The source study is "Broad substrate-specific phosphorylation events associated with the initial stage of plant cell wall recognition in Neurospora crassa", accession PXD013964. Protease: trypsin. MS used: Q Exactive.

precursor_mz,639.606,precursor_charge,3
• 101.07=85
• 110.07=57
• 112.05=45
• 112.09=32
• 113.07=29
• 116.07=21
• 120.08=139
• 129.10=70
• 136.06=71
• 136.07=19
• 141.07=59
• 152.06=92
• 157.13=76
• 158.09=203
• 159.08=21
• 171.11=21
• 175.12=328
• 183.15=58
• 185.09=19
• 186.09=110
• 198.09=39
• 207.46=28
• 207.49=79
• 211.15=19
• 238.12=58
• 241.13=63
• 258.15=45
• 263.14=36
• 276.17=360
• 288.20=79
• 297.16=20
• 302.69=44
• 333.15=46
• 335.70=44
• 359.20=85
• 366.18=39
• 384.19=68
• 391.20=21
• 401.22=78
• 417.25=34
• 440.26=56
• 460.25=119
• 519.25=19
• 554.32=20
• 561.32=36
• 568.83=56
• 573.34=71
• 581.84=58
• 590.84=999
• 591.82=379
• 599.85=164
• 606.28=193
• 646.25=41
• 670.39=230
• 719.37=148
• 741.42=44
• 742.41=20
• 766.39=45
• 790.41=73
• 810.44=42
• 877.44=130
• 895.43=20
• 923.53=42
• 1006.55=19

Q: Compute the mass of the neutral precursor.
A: Subtract 1.00728 from the m/z and multiply the result by 3: 1915.796 Da.

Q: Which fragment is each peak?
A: imm. Q = 101.07, imm. R-NH3 = 112.09, imm. F = 120.08, a2 = 158.09, y1 = 175.12, b2 = 186.09, y2-H2O = 258.15, y2 = 276.17, PAQ internal = 297.16, b3 = 333.15, PAQS internal = 384.19, y3 = 391.20, y4 = 519.25, y5 = 606.28, b6-H3PO4 = 646.25, y6 = 719.37, y7 = 790.41, y8 = 877.44

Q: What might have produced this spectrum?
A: NAFDES(ph)PAQSALSQDTR
How sure: 99%
Next best: none